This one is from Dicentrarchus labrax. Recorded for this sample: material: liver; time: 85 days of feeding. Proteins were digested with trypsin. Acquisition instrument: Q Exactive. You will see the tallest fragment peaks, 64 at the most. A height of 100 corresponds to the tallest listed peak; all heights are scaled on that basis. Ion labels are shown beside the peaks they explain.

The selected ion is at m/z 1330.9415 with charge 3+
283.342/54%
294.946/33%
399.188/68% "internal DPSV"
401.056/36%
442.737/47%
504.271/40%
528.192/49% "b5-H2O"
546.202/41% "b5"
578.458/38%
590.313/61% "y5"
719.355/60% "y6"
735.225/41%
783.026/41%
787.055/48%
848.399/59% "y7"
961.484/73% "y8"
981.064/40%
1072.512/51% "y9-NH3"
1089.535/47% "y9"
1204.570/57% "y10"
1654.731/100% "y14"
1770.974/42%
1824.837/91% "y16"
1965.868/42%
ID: DDDSLLTYLC(cam)SDPSVDVSAIGIGDMFDQIEENESLK
Probability correct: 90%
Modifications: carbamidomethylation on C10
Error: +2.6 ppm
Share of listed intensity explained: 60%
Precursor neutral mass: 3989.803 Da
Order not fixed by the main ion series: D1-L5, L6-I20, G21-I22, G23-F26, N32-K36